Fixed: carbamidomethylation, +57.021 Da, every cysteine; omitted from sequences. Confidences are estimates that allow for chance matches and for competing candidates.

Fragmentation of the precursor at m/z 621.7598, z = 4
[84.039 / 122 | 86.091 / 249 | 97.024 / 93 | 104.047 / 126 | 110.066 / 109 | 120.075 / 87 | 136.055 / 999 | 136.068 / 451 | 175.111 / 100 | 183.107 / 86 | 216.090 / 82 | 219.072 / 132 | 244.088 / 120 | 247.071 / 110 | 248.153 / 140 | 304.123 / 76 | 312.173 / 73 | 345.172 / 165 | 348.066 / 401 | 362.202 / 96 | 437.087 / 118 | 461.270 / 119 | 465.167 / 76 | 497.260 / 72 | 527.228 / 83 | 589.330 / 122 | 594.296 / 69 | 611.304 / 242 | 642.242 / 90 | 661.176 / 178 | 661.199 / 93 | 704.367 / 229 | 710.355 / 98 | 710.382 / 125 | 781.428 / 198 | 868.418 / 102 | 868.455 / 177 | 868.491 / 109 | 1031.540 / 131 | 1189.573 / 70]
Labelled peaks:
312.17: y2
497.26: y4
611.30: y5
642.24: b6
710.38: y6
868.46: y8
1189.57: y11
Candidates, best first: {"DPEGNEYMDMLSAYSAVNQGHR": "fairly high"}
Monoisotopic mass: 2483.0482 Da; Precursor error: -15.3 ppm; Explained intensity: 13%; Bonds covered: 7 of 21; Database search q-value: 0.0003; Protein: Ornithine aminotransferase (rocD, P38021); Neutral mass: 2483.010 Da; Order taken from the database: D1-E6, Y7-L11, S12-Y14, S15-A16, Q19-G20, H21-R22

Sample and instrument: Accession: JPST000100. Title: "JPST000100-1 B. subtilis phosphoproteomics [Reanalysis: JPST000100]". Sample organism: Bacillus subtilis. Experimental condition: extract: phosphopeptide enrichment. The proteins had been digested by trypsin. Instrument of acquisition: TripleTOF 5600.